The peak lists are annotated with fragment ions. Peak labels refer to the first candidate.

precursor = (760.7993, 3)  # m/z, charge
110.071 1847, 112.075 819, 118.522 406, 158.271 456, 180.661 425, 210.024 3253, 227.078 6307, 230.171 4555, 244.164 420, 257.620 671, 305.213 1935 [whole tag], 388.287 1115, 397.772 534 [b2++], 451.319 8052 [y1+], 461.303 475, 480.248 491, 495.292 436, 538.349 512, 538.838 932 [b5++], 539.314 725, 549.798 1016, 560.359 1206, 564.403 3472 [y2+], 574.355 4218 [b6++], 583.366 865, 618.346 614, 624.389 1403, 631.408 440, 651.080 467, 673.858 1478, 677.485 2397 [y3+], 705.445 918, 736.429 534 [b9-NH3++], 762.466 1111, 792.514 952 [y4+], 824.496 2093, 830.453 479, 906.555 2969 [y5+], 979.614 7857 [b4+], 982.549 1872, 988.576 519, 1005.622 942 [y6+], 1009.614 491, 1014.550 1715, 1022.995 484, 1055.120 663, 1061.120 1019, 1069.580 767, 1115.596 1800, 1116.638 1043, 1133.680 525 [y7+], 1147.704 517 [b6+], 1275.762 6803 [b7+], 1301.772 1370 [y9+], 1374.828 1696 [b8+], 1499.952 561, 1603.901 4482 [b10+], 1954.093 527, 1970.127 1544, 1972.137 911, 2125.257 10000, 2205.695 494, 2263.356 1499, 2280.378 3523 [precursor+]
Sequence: [TMTpro]-GK[TMTpro]ANPAQVNDLLK[TMTpro]
Chance of being right: 99%
Not ruled out: none
Modifications: a TMTpro tag on the N-terminus, a TMTpro tag on K2 and a TMTpro tag on K13; Calculated monoisotopic mass: 2279.3783 Da; Backbone bonds with an ion: 10 of 12; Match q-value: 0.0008; Measured neutral mass: 2279.376 Da; Order taken from the database: G1-K2, A3-N4

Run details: Protease: trypsin. Instrument used: Orbitrap Exploris 480. Fragments with a clear isotope pattern were recalculated as singly charged ions.